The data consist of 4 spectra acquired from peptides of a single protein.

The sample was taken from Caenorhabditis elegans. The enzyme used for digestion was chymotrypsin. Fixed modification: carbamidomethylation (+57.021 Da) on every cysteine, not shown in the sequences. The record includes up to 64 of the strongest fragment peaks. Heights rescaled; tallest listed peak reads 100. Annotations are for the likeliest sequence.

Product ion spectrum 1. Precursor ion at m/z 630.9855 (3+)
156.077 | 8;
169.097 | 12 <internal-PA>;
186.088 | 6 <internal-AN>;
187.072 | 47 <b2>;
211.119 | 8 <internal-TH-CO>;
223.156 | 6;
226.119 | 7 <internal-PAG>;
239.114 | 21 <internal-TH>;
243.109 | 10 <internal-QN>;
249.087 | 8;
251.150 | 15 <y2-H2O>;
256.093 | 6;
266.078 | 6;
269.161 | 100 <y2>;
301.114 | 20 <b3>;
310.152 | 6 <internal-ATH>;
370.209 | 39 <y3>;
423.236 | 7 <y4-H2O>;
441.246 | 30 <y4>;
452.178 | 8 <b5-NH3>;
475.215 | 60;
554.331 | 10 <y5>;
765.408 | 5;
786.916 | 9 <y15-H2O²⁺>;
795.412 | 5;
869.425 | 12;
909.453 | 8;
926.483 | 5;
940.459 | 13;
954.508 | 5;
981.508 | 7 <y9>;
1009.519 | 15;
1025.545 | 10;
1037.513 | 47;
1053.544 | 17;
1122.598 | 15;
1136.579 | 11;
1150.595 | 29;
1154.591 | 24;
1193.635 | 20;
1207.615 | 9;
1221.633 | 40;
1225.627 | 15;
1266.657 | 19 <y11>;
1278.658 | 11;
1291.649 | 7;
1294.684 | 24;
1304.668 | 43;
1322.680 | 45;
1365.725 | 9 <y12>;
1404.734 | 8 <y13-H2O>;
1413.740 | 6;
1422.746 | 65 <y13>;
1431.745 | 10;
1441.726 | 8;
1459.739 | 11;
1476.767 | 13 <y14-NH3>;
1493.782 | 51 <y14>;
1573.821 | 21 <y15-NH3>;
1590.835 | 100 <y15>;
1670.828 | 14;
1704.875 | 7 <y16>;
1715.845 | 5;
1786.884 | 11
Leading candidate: DANPAGVERGQNQIATHL
Posterior probability: 99%

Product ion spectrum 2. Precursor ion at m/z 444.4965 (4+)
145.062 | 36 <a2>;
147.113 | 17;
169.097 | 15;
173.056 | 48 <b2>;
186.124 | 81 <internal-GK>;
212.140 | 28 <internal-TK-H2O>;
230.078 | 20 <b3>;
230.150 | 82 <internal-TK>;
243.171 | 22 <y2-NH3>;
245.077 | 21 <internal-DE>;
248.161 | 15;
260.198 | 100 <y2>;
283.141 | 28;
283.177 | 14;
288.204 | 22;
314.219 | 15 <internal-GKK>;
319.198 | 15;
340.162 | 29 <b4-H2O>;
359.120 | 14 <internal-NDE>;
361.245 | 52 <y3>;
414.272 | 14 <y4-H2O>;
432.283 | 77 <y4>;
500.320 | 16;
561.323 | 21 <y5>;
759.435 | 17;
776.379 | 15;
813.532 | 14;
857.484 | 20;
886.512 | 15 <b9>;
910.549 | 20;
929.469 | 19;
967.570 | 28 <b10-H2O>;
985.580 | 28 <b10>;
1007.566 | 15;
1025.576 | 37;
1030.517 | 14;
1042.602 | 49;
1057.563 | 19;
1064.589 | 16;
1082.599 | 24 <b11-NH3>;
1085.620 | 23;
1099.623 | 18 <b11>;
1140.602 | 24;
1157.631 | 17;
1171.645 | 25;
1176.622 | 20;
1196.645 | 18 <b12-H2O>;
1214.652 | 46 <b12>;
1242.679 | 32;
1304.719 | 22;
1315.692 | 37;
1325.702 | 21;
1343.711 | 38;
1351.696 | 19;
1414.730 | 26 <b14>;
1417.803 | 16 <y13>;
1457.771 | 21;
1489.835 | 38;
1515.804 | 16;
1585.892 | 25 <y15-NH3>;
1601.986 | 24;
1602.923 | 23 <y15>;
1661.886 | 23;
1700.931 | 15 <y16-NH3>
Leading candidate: GDGKKGSKKVNDEATKL
Posterior probability: 99%

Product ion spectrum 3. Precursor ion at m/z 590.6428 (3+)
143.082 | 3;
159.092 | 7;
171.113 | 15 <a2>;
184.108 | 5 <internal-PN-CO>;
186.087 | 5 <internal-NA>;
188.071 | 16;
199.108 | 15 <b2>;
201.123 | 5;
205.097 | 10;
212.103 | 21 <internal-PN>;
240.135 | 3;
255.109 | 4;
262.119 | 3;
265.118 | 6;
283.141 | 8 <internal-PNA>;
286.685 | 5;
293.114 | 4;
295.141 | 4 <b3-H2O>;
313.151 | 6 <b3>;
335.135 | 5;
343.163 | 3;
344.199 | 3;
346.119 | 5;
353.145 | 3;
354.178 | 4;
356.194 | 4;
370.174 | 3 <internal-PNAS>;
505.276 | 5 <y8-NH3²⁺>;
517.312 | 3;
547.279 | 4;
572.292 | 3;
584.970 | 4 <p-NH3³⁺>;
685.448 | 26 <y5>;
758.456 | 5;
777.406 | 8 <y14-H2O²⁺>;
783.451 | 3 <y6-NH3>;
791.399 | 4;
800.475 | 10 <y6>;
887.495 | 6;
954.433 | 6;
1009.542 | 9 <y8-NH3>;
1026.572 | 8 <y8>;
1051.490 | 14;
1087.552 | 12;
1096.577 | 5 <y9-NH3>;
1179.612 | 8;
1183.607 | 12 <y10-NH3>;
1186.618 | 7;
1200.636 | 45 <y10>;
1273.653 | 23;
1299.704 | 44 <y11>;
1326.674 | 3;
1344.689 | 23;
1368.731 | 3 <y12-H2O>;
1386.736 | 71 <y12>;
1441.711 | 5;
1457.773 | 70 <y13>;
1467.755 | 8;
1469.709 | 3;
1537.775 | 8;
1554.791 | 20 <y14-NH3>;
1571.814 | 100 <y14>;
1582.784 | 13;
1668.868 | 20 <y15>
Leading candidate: TPNASVSSPEDRQIRL
Posterior probability: 99%

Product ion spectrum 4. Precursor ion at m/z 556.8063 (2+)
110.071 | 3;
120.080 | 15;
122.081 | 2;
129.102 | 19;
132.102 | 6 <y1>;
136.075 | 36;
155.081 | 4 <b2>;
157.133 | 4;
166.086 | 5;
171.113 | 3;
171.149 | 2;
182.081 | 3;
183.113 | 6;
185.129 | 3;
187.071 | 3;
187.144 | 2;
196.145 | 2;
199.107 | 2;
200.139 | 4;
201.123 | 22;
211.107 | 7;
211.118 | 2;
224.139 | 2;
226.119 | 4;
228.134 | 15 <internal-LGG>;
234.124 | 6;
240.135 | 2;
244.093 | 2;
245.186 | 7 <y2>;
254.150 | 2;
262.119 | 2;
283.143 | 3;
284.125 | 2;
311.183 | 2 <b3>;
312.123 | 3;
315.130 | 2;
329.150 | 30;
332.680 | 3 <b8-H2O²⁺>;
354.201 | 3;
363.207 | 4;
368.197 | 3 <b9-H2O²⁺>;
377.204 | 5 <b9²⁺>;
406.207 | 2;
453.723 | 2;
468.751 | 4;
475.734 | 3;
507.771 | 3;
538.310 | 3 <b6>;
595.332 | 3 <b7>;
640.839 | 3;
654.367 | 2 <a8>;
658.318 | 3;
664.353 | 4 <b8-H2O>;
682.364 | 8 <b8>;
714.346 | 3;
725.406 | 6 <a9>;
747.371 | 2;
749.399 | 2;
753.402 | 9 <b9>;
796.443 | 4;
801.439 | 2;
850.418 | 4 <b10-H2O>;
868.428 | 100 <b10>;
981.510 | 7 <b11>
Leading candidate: GPRLGGGSADLL
Posterior probability: 99%

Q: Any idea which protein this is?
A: Trifunctional enzyme subunit alpha, mitochondrial (ech-1.2, Q9GYT0).

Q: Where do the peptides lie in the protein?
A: DANPAGVERGQNQIATHL (408-425), GPRLGGGSADLL (625-636), GDGKKGSKKVNDEATKL (657-673), TPNASVSSPEDRQIRL (680-695).

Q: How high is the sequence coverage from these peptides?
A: They cover 8% of the protein, 63 of its 781 residues.